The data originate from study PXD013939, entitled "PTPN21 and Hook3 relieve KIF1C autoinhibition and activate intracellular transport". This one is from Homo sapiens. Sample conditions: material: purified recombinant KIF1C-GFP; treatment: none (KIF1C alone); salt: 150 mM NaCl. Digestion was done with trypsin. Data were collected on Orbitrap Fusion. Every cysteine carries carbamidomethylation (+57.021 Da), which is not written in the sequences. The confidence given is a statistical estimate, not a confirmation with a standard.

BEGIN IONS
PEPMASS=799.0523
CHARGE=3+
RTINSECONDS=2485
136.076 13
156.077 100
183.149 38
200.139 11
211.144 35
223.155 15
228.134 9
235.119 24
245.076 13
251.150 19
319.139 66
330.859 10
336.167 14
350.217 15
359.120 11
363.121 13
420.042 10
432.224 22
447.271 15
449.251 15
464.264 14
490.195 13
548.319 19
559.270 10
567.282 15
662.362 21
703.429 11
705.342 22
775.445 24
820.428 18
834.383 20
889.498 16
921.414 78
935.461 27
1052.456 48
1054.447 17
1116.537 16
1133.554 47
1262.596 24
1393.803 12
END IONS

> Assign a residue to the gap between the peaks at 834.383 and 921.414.
The peaks are 87.031 apart, matching serine (S) with residue mass 87.032.

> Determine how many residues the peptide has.
Peptide length = 20 residues.

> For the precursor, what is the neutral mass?
2394.135 Da; that is (m/z − 1.00728) times 3.

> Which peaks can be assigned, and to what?
y1 +H at 156.08, y2 +Y at 319.14, y3 +L at 432.22, y5 +CL at 705.34, y6 +E at 834.38, y7 +S at 921.41, y8 +M at 1052.46, y10 +PL at 1262.60, b3 +TPH at 336.17, b4 +L at 449.25, b5 +V at 548.32, b6 +N at 662.36, b7 +L at 775.45, b8 +N at 889.50, b10 +ED at 1133.55, b10++ at 567.28, b10-NH3 at 1116.54, internal-PL-CO at 183.15, internal-NL-CO at 200.14, internal-PL at 211.14, internal-HL-CO at 223.16, internal-NL at 228.13, internal-PH at 235.12, internal-ED at 245.08, internal-HL at 251.15, internal-HLV at 350.22, internal-NED at 359.12, internal-PHLV at 447.27, internal-HLVN at 464.26, internal-SECL at 490.20, imm(Y) at 136.08

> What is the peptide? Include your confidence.
1. TPHLVNLNEDPLMSECLLYH 99%